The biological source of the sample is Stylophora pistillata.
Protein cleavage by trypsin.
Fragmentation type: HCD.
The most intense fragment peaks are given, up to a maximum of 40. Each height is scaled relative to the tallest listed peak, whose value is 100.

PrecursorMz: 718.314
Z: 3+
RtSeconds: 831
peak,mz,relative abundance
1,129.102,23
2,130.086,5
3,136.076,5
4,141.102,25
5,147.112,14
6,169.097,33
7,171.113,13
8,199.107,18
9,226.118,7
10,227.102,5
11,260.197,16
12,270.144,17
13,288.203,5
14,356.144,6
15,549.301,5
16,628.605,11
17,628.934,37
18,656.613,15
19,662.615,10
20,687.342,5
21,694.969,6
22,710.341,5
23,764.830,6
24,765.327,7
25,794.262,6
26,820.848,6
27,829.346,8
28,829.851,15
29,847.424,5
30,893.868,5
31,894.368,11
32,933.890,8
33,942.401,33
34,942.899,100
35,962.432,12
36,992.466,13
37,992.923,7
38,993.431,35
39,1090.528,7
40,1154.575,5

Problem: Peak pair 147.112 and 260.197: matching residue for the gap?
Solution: The gap comes to 113.085. The residue that fits is leucine or isoleucine (L/I), residue mass 113.084.

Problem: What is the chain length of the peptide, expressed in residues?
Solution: Peptide length = 18 residues.

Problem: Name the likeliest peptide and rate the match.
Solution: APTPEEC(+57.02)YDKGNNC(+57.02)QELK
Conf.: 99%
Other contenders: none

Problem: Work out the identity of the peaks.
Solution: 129.102 [y1-H2O], 130.086 [y1-NH3], 136.076 [immonium Y], 141.102 [a2], 147.112 [y1], 169.097 [b2], 260.197 [y2], 270.144 [b3], 356.144 [int. PEE], 764.830 [y12^2+], 765.327 [y12^2+ iso1], 794.262 [int. PEEC(+57.02)YD], 829.346 [y13^2+], 829.851 [y13^2+ iso1], 893.868 [y14^2+], 894.368 [y14^2+ iso1], 933.890 [y15-NH3^2+], 942.401 [y15^2+], 962.432 [y8], 992.923 [y16^2+], 1090.528 [y9]

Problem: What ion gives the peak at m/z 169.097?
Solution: Assignment for m/z 169.097: b2, i.e. the first 2 residues (AP), charge 1+.

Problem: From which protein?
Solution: Trypsin-3 (Trypsin-3, A0A2B4RSP3), residues 274 to 291.